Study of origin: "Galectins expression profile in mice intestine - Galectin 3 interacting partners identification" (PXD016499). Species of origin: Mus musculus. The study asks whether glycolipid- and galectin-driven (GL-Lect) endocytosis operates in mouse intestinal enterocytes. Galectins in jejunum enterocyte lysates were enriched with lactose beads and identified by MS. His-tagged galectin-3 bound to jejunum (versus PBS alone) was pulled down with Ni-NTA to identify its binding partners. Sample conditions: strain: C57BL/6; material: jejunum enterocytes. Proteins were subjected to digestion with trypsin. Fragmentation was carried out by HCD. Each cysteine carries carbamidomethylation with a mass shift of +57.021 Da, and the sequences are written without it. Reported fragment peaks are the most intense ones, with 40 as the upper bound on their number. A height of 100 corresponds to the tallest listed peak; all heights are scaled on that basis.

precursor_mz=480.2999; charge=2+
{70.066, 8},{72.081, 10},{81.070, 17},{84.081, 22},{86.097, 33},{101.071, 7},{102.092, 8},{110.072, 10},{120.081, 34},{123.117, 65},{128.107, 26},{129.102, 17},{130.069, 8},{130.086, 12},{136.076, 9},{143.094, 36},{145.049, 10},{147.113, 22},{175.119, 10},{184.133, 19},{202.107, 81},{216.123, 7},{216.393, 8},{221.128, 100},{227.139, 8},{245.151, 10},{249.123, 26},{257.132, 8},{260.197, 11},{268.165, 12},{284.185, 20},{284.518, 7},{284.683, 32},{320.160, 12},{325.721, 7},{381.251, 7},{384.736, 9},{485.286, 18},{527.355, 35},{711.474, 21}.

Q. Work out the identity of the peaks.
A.
m/z 147.11: y1
m/z 260.20: y2
m/z 527.36: y5
m/z 711.47: y7
m/z 249.12: b2
m/z 320.16: b3
m/z 129.10: y1-18
m/z 130.09: y1-17
m/z 221.13: a2
m/z 268.17: int. LPG
m/z 381.25: int. LPGI
m/z 70.07: immonium P
m/z 84.08: immonium K-17
m/z 86.10: immonium L/I
m/z 120.08: immonium F

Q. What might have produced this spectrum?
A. TFALPGIIK (99%)

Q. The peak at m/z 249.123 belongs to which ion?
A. m/z 249.123 represents b2, namely the first 2 residues (TF), charge 1+.

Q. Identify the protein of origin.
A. F-BAR domain only protein 2 (Fcho2, Q3UQN2), residues 289 to 297.

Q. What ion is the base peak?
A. That peak, m/z 221.128, is a2: the first 2 residues (TF), charge 1+, minus CO.

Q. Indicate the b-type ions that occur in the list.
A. b2 and b3.